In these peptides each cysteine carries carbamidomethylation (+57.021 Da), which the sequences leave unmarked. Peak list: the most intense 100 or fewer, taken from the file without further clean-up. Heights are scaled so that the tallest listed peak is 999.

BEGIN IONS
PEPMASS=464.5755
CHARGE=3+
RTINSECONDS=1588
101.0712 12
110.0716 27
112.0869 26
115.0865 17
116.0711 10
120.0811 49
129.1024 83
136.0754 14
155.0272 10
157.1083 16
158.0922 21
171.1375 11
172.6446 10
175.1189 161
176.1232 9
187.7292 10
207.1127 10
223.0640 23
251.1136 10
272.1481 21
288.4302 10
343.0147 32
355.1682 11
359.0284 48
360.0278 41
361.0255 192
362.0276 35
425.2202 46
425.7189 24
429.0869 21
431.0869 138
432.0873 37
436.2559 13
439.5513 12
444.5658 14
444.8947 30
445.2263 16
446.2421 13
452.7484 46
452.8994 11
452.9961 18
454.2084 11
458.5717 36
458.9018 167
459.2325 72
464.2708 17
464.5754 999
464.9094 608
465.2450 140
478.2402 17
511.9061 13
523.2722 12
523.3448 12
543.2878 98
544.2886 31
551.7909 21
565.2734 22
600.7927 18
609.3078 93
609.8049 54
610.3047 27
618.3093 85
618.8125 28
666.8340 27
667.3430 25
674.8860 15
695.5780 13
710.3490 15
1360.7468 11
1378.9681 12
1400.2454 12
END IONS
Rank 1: RSFSSQRPGVDR
Match probability: 0.99
Chemical formula: C57H94N22O19 | Calculated monoisotopic mass: 1390.7066 Da | Share of listed intensity explained: 71% | Source protein: Protein PRRC2C (Prrc2c, Q3TLH4) | Protein positions: 1513-1524 | Organism: Mus musculus | Order not fixed by the main ion series: S2-S4, Q6-R7, P8-V10
Matched peaks: 101.0712 (Imm-Q); 112.0869 (Imm-R-NH3); 120.0811 (Imm-F); 157.1083 (y1-H2O); 158.0922 (y1-NH3); 175.1189 (y1); 176.1232 (y1 M+1); 272.1481 (y5++); 425.2202 (b7++); 425.7189 (b7++ M+1); 458.5717 (precursor-H2O+++); 458.9018 (precursor-NH3+++); 459.2325 (internal SSQR); 464.5754 (precursor+++); 464.9094 (precursor+++ M+1); 465.2450 (precursor+++ M+2); 478.2402 (b4); 543.2878 (y5); 544.2886 (y5 M+1); 551.7909 (b10++); 565.2734 (b5); 600.7927 (b11-NH3++); 609.3078 (b11++); 609.8049 (b11++ M+1); 610.3047 (b11++ M+2); 618.3093 (y11++); 618.8125 (y11++ M+1)

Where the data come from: Source species: Mus musculus. Digestion was done with trypsin. MS/MS on Q Exactive, fragmentation by HCD.